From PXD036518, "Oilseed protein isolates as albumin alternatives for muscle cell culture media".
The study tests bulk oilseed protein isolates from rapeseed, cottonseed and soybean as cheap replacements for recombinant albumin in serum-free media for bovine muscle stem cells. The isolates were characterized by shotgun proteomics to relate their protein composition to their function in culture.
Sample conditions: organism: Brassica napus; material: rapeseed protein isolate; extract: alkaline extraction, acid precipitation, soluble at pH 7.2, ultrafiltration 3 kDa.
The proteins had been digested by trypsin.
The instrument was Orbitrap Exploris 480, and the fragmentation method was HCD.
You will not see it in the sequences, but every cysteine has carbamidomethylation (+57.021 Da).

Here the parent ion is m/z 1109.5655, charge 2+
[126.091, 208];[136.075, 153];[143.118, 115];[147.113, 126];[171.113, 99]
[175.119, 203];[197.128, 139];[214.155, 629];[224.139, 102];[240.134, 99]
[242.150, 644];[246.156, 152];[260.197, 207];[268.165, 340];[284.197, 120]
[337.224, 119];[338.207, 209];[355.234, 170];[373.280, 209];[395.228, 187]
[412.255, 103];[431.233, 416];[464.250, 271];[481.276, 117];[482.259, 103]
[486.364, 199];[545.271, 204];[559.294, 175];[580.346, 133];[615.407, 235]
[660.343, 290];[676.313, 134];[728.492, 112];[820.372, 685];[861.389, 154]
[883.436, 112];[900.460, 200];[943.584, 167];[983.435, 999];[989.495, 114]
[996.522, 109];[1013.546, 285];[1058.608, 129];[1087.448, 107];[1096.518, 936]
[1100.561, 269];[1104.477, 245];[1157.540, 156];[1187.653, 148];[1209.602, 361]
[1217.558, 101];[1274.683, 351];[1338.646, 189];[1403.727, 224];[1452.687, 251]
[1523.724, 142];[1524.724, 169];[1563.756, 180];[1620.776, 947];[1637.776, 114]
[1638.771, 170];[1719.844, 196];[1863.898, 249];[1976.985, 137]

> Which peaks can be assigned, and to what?
y1 147.113, y2 260.197, y3 373.280, y4 486.364, y5 615.407, y6 728.492, y8 943.584, y9 1058.608, y10 1187.653, y11 1274.683, y12 1403.727, y13 1563.756, y14 1620.776, y15 1719.844, y17 1863.898, y18 1976.985, b2 242.150, b3 355.234, b4 412.255, b2-H2O 224.139, b3-H2O 337.224, b3-NH3 338.207, b4-NH3 395.228, b5-H2O 481.276, b5-NH3 482.259, b6-H2O 580.346, a2 214.155, precursor-H2O^2 1100.561, internal LG-CO 143.118, internal LG 171.113, internal ILG 284.197

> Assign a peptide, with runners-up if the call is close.
  QILGSVGCESEDSQIELLLK, near certain

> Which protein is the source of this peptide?
Uncharacterized protein (HID58_059867, A0ABQ7ZU61, Brassica napus), residues 25 to 44 (other genes whose proteins hold it: 2).